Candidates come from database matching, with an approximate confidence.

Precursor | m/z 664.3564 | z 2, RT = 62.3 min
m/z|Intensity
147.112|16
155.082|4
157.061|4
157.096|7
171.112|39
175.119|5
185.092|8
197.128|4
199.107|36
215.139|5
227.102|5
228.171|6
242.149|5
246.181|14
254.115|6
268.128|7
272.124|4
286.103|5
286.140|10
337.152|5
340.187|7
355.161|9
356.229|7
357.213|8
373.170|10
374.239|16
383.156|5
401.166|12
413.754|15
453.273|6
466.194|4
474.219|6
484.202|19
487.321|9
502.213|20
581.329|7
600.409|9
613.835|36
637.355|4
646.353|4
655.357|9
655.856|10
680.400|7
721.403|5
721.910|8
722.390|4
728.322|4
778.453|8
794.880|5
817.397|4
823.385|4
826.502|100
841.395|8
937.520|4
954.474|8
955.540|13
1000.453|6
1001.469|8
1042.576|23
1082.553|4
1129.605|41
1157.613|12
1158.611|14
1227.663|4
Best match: TPSSEPELIQVK (99%)
Modified residues: none
Chemical formula: C58H98N14O21
Calculated mass: 1326.7031 Da
Precursor mass error: -3.6 ppm
Explained intensity: 81%
Bond coverage: 10 of 11
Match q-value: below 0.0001
Measured neutral mass: 1326.698 Da
Order taken from the database: P6-E7
Ions assigned:
147.112 → y1
157.096 → int(PS-CO)
171.112 → a2
185.092 → int(PS)
199.107 → b2
227.102 → int(EP)
228.171 → y2-H2O
242.149 → int(IQ)
246.181 → y2
254.115 → int(PSS-H2O)
268.128 → b3-H2O
272.124 → int(PSS)
286.140 → b3
340.187 → int(PEL)
355.161 → b4-H2O
356.229 → y3-H2O
357.213 → y3-NH3
373.170 → b4
374.239 → y3
401.166 → int(PSSE)
413.754 → y7²⁺
453.273 → int(PELI)
474.219 → a5
484.202 → b5-H2O
487.321 → y4
502.213 → b5
581.329 → int(PELIQ)
600.409 → y5
613.835 → y11²⁺
655.357 → precursor-H2O²⁺
655.856 → precursor-H2O²⁺ M+1
680.400 → int(PELIQV)
823.385 → b8-H2O
826.502 → y7
841.395 → b8
954.474 → b9
955.540 → y8
1042.576 → y9
1129.605 → y10

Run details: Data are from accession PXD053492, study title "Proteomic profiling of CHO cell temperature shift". In terms of species, the sample is from Cricetulus griseus. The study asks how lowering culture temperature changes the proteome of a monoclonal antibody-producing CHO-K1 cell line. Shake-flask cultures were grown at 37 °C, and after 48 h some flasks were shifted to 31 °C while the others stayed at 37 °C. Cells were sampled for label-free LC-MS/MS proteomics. Sample conditions: strain: CHO-K1 (monoclonal antibody producing); material: cells; medium: SFM-II; treatment: 37 °C (no shift). The proteins had been digested by trypsin. Fragmentation: HCD; instrument: Orbitrap Eclipse.